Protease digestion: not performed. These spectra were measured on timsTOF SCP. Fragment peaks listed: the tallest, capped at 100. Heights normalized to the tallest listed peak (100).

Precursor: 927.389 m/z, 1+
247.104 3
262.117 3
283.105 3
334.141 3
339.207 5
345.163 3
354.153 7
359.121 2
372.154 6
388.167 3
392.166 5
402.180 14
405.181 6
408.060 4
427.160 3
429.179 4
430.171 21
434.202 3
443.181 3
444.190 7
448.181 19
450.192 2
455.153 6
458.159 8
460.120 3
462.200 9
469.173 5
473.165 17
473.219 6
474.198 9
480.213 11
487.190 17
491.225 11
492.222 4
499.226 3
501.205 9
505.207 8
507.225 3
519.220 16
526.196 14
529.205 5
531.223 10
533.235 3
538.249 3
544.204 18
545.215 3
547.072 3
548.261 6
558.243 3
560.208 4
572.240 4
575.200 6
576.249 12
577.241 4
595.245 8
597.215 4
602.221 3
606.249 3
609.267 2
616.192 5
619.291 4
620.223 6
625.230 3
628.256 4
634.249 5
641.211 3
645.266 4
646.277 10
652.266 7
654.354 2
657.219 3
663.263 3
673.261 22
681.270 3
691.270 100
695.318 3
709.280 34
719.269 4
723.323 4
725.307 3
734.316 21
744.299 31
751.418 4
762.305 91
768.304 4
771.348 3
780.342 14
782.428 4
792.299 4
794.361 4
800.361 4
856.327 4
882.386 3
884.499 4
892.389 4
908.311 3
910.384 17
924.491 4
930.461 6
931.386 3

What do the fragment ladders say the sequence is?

Converting the precursor at m/z 927.389 (1+) to neutral mass gives 926.382 Da.

y fragments, read from the C-terminus, starting with one water and one proton (19.018):
y(n) 480.213: +461.195 = a gap, left open
y(n) 595.245: +115.032 = D
y(n) 652.266: +57.021 = G
y(n) 709.280: +57.014 = G
Step from the final y ion to the whole peptide (MH+): 218.11 = maybe A + F; order not shown

b ladder, starting at 1.007 for a proton, read from the N-terminus:
b(n) 448.181: +447.174 = a gap, left open
b(n) 519.220: +71.039 = A
b(n) 576.249: +57.029 = G
b(n) 691.270: +115.021 = D
b(n) 762.305: +71.035 = A
Whole peptide (MH+, less water) minus the last b ion: 147.07 = F

These singly charged ions give only part of the sequence: <gap 218.11>GGDAGDAF.

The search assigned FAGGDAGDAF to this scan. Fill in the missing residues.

218.11 Da is FA, whose residues add up to 218.106.
The whole peptide comes to 926.377 Da, against 926.382 measured.

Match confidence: 0.99
Explained peaks: 334.141 (y3-H2O), 359.121 (int. DAGD), 430.171 (b5-H2O), 448.181 (b5), 462.200 (y5-H2O), 480.213 (y5), 491.225 (a6), 492.222 (a6 M+1), 501.205 (b6-H2O), 519.220 (b6), 558.243 (b7-H2O), 576.249 (b7), 577.241 (y6-H2O), 595.245 (y6), 634.249 (y7-H2O), 652.266 (y7), 673.261 (b8-H2O), 691.270 (b8), 709.280 (y8), 734.316 (a9), 744.299 (b9-H2O), 762.305 (b9), 780.342 (y9), 910.384 (p-NH3)